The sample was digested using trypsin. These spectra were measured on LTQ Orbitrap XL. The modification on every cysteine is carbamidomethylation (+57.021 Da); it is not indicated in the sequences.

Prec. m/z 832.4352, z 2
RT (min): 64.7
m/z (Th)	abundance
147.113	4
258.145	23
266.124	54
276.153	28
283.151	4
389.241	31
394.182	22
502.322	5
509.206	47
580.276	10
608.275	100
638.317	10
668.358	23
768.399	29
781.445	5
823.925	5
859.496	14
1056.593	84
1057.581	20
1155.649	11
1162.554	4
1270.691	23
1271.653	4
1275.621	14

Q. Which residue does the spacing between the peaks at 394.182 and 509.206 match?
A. Between the peaks lies a gap of 115.024, matching aspartate (D), for which the residue mass is 115.027.

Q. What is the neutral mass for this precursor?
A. Computed: 1662.856 Da. Method: (m/z − 1.00728) × 2.

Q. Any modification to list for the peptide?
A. The answer is no.

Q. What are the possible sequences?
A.
1. AGHQDVPKDDVIIEK, probability 0.99

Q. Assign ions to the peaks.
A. y1 (147.113) | y2-H2O (258.145) | b3 (266.124) | y2 (276.153) | y3 (389.241) | b4 (394.182) | y4 (502.322) | b5 (509.206) | b6 (608.275) | b12++ (638.317) | int(PKDDVI) (668.358) | y13++ (768.399) | precursor-NH3++ (823.925) | y9 (1056.593) | y10 (1155.649) | b11 (1162.554) | y11 (1270.691) | b12 (1275.621)

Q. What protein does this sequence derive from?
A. Peptidyl-prolyl cis-trans isomerase (ppiB, Q88IU6), residues 147 to 161.